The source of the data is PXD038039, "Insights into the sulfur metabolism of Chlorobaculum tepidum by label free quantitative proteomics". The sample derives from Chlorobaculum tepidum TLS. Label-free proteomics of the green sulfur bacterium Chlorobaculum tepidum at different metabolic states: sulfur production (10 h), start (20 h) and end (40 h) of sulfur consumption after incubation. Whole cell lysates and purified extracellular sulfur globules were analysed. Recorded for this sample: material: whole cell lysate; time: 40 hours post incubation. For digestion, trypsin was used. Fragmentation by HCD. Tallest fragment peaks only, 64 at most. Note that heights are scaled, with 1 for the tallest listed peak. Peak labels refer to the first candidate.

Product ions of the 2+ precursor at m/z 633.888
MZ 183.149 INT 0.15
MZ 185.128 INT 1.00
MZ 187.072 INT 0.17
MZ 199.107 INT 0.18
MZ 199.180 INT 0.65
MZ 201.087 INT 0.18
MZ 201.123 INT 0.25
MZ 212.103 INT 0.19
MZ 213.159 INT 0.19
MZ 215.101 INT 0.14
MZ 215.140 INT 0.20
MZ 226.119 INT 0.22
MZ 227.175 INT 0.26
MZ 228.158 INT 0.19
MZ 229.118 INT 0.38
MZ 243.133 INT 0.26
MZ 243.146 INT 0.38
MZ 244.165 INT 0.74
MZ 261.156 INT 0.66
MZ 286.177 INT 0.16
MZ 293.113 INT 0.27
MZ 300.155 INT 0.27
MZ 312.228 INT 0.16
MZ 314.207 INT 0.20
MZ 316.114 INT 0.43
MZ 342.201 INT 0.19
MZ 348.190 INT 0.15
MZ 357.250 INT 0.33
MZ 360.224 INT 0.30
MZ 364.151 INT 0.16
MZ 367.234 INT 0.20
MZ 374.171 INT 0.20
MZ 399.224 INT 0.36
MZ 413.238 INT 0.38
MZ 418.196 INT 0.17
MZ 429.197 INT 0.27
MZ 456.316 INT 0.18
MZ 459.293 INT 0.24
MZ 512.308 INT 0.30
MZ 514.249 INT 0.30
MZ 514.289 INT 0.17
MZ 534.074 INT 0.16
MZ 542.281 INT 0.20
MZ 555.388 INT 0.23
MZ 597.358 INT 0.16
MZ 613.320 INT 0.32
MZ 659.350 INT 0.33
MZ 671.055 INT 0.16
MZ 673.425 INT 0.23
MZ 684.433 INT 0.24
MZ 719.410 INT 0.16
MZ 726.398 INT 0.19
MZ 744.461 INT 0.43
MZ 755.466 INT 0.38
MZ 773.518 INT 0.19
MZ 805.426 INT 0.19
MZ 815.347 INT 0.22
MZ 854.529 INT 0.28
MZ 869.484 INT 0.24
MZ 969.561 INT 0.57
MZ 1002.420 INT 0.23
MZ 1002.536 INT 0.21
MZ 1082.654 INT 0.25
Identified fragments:
* 244.17 = y2
* 357.25 = y3
* 456.32 = y4
* 555.39 = y5
* 684.43 = y6
* 755.47 = y7
* 854.53 = y8
* 969.56 = y9
* 1082.65 = y10
* 185.13 = b2
* 413.24 = b4
* 512.31 = b5
* 300.16 = int. VAE
* 312.23 = int. VVL
* 342.20 = int. LLD
* 399.22 = int. LDVA
Proposed peptide: ALLDVAEVVLPK (confidence 99%)
Theoretical neutral mass: 1265.7595 Da | Share of listed intensity explained: 34% | Cleavages seen: 9 of 11 | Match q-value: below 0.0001 | Protein match: A/G-specific adenine glycosylase, putative (CT1162, Q8KD92) | Location: 161-172 | Organism: Chlorobaculum tepidum | Order not shown by the fragments: A1-L2, P11-K12